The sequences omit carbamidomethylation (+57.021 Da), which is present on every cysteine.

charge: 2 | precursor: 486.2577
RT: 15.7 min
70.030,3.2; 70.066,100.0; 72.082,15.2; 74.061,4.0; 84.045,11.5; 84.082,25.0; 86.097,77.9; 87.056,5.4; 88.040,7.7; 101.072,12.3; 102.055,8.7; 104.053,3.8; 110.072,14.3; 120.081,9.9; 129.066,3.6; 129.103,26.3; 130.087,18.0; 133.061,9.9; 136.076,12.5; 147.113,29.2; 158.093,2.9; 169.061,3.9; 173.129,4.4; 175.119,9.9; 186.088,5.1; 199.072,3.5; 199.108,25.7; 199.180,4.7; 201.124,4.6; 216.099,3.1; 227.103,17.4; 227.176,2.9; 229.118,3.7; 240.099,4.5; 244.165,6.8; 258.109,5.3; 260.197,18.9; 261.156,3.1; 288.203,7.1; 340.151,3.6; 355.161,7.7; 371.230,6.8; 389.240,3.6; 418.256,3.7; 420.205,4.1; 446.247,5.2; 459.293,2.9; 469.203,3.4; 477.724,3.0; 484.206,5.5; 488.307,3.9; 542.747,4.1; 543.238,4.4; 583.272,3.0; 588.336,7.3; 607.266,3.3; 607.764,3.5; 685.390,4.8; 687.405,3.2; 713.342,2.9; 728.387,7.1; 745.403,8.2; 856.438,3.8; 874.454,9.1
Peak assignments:
y1 147.113
y2 260.197
y3 389.240
y4 488.307
y6 745.403
y7 874.454
b2 227.103
b3 355.161
b4 484.206
b5 583.272
y1-H2O 129.103
y1-NH3 130.087
y3-H2O 371.230
y6-NH3 728.387
y7-H2O 856.438
a2 199.108
internal-EV-CO 201.124
internal-EV 229.118
internal-EQ-H2O 240.099
internal-EQ 258.109
immonium P 70.066
immonium V 72.082
immonium E-H2O 84.045
immonium K-NH3 84.082
immonium L/I 86.097
immonium Q 101.072
immonium E 102.055
Candidate: PEQEVELK, 0.99
Chemical formula: C42H70N10O16
Calculated mass: 970.4971 Da
Precursor mass error: +3.8 ppm
Explained intensity: 71%
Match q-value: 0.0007
Order taken from the database: none

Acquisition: Digestion of the proteins employed trypsin. Fragmentation: HCD.